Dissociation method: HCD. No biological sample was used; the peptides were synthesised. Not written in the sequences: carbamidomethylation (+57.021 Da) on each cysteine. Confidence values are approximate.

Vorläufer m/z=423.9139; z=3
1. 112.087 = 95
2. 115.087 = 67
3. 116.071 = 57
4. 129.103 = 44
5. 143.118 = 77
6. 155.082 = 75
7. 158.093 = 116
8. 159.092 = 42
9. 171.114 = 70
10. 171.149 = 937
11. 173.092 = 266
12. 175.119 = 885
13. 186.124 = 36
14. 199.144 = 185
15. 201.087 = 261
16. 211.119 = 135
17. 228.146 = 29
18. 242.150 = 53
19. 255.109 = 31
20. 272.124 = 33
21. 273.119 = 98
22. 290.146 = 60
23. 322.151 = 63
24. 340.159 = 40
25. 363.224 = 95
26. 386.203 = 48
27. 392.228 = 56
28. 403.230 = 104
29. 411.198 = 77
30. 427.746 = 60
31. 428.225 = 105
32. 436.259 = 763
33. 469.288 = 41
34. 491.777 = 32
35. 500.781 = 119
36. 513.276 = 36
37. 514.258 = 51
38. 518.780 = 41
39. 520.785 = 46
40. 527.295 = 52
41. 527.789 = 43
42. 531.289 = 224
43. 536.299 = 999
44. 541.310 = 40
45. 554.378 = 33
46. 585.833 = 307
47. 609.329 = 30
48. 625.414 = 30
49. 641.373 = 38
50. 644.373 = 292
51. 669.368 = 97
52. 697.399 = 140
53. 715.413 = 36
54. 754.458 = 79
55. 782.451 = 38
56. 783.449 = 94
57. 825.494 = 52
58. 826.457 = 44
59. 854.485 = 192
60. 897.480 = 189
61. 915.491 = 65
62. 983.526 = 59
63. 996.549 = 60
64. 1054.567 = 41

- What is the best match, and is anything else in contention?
  1. VVAEARIQLDR | 0.99

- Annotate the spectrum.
  imm. R-NH3 at 112.087, internal VA-CO at 143.118, y1-NH3+ at 158.093, internal VA at 171.114, a2+ at 171.149, internal AE-CO at 173.092, y1+ at 175.119, b2+ at 199.144, internal AE at 201.087, internal AR at 228.146, internal IQ at 242.150, internal AEA at 272.124, y2-NH3+ at 273.119, y2+ at 290.146, y3-NH3+ at 386.203, y6-NH3++ at 392.228, y3+ at 403.230, y7-NH3++ at 427.746, internal AEAR at 428.225, y7++ at 436.259, internal ARIQ at 469.288, y8-H2O++ at 491.777, y8++ at 500.781, y4-H2O+ at 513.276, y4-NH3+ at 514.258, y9-H2O++ at 527.295, y9-NH3++ at 527.789, y4+ at 531.289, y9++ at 536.299, y10++ at 585.833, y5+ at 644.373, y6-NH3+ at 783.449, y7-NH3+ at 854.485, y8-NH3+ at 983.526, y9-NH3+ at 1054.567

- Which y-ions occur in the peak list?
  y1, y2, y3, y4, y5, y7, y8, y9 and y10.

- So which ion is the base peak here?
  m/z 536.299 represents y9++, namely the last 9 residues (AEARIQLDR), charge 2+.

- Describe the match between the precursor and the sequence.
  Theoretical m/z 423.9140; mass error -0.2 ppm.

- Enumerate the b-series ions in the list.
  b2.